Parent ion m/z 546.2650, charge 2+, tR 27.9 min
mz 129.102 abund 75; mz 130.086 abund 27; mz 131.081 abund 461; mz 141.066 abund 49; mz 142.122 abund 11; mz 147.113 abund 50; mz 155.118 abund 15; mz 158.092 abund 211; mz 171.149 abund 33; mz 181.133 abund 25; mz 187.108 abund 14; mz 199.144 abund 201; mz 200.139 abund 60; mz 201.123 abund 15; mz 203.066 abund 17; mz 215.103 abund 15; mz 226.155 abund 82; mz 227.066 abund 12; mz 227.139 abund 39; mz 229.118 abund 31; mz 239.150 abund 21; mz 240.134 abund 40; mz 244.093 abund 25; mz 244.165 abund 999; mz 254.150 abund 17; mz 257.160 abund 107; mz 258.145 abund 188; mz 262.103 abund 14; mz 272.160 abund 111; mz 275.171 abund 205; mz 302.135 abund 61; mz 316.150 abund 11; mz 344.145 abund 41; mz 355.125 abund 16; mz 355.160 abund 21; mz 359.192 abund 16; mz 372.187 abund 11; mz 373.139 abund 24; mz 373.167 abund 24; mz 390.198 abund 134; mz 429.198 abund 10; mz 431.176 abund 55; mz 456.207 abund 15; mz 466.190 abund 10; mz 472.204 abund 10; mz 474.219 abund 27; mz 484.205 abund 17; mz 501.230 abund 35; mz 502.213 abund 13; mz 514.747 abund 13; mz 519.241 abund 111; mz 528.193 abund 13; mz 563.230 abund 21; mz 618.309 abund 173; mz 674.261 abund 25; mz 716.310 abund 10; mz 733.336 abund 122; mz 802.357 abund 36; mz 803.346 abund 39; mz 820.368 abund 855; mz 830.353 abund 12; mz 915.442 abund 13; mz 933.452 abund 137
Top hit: (cam)-TLSDVEDQK
Certainty: good
Other possibilities: none
Theoretical neutral mass: 1090.5142 Da | Explained intensity: 81% | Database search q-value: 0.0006 | Neutral mass: 1090.515 Da | Residues whose order the peaks leave open: none
Ions assigned:
| m/z | ion |
|---|---|
| 147.113 | y1+ |
| 275.171 | y2+ |
| 390.198 | y3+ |
| 519.241 | y4+ |
| 618.309 | y5+ |
| 733.336 | y6+ |
| 820.368 | y7+ |
| 933.452 | y8+ |
| 272.160 | b2+ |
| 359.192 | b3+ |
| 474.219 | b4+ |
| 129.102 | y1-H2O+ |
| 130.086 | y1-NH3+ |
| 257.160 | y2-H2O+ |
| 258.145 | y2-NH3+ |
| 372.187 | y3-H2O+ |
| 373.167 | y3-NH3+ |
| 501.230 | y4-H2O+ |
| 502.213 | y4-NH3+ |
| 716.310 | y6-NH3+ |
| 802.357 | y7-H2O+ |
| 803.346 | y7-NH3+ |
| 915.442 | y8-H2O+ |
| 254.150 | b2-H2O+ |
| 456.207 | b4-H2O+ |
| 131.081 | a1+ |
| 244.165 | a2+ |
| 187.108 | DV-CO internal |
| 201.123 | LS internal |
| 203.066 | SD internal |
| 215.103 | DV internal |
| 229.118 | VE internal |
| 244.093 | DQ internal |
| 302.135 | SDV internal |
| 316.150 | LSD internal |
| 344.145 | DVE internal |
| 431.176 | SDVE internal |
| 472.204 | VEDQ internal |

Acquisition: Digestion protease: trypsin. Which instrument and fragmentation? Orbitrap Exploris 480 and HCD.